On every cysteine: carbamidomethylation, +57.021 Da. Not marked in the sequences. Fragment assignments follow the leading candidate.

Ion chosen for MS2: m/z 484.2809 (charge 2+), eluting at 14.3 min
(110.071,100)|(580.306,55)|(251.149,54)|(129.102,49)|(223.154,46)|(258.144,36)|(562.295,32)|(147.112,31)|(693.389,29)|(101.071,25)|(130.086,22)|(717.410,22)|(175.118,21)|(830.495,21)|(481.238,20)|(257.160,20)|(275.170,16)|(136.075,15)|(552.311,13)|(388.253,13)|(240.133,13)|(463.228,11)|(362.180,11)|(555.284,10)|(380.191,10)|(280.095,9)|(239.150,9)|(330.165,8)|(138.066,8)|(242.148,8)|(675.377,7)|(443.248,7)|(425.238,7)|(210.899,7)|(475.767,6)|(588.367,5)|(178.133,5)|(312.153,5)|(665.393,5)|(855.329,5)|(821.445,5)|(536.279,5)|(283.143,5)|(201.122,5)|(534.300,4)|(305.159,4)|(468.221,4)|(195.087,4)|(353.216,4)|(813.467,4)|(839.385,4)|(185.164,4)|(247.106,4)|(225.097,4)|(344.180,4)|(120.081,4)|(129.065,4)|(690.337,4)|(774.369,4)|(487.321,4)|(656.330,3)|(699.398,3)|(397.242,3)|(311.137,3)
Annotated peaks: immonium Q (101.071), immonium H (110.071), y1-H2O (129.102), y1-NH3 (130.086), y1 (147.112), internal TV (201.122), a2 (223.154), internal IQ (242.148), b2 (251.149), y2-H2O (257.160), y2-NH3 (258.144), y2 (275.170), internal ETV-H2O (312.153), internal ETV (330.165), internal LET (344.180), b3-H2O (362.180), b3 (380.191), y3 (388.253), internal LETV (443.248), b4-H2O (463.228), precursor-NH3++ (475.767), b4 (481.238), y4 (487.321), a5 (552.311), b5-H2O (562.295), b5 (580.306), y5 (588.367), a6 (665.393), b6-H2O (675.377), b6 (693.389), y6-H2O (699.398), y6 (717.410), y7-NH3 (813.467), b7 (821.445), y7 (830.495)
ID: HLETVIQK
Posterior probability: 0.99
Other candidates: none
PTMs: none
Molecular formula: C43H74N12O13
Explained intensity: 80%
Backbone bonds with an ion: 7 of 7
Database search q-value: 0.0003
Neutral mass: 966.547 Da
Residues the ladder does not order: none

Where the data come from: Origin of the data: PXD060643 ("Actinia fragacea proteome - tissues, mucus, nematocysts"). Sample origin: Actinia fragacea. For digestion, trypsin was used. Acquisition details: instrument Q Exactive HF, fragmentation HCD.